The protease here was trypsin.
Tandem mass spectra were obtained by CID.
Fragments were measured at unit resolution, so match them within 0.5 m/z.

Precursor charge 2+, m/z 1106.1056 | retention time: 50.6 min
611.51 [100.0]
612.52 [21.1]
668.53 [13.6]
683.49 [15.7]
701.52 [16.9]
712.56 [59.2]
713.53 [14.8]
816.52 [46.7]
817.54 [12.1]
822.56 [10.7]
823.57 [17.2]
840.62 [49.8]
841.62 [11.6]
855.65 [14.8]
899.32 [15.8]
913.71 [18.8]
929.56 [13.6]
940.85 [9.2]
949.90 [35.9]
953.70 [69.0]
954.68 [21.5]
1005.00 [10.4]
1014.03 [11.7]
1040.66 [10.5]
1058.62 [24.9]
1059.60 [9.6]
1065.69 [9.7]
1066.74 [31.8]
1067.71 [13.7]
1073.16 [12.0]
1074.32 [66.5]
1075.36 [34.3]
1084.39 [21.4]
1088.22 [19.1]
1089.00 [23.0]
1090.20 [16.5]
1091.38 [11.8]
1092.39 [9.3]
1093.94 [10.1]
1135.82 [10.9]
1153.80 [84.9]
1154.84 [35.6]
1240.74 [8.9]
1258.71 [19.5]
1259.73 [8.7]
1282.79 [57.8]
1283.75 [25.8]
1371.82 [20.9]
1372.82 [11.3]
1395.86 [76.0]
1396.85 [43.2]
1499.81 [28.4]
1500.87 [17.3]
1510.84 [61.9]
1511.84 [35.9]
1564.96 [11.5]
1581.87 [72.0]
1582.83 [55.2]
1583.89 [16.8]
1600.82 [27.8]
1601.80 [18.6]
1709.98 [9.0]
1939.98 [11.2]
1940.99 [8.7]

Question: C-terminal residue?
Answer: Residue: arginine (R).

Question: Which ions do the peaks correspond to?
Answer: 611.51 [y6], 712.56 [y7 +T], 840.62 [y8 +Q], 953.70 [y9 +L], 1066.74 [y10 +L], 1153.80 [y11 +S], 1282.79 [y12 +E], 1395.86 [y13 +L], 1510.84 [y14 +D], 1581.87 [y15 +A], 1709.98 [y16 +K], 855.65 [y16^2+], 899.32 [y17^2+ +S], 949.90 [y18^2+ +T], 701.52 [b7], 816.52 [b8 +D], 929.56 [b9 +L], 1058.62 [b10 +E], 1258.71 [b12 +SL], 1371.82 [b13 +L], 1499.81 [b14 +Q], 1600.82 [b15 +T], 1939.98 [b19], 822.56 [y8-18], 823.57 [y8-17], 1135.82 [y11-18], 1564.96 [y15-17], 683.49 [b7-18], 1040.66 [b10-18], 1240.74 [b12-18], 713.53 [y7 iso1], 817.54 [b8 iso1], 841.62 [y8 iso1], 954.68 [y9 iso1], 1059.60 [b10 iso1], 1067.71 [y10 iso1], 1154.84 [y11 iso1], 1259.73 [b12 iso1], 1283.75 [y12 iso1], 1372.82 [b13 iso1], 1396.85 [y13 iso1], 1500.87 [b14 iso1], 1511.84 [y14 iso1], 1582.83 [y15 iso1], 1601.80 [b15 iso1], 1940.99 [b19 iso1]

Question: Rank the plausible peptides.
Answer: ALETSKADLESLLQTPGGKPR [very strong]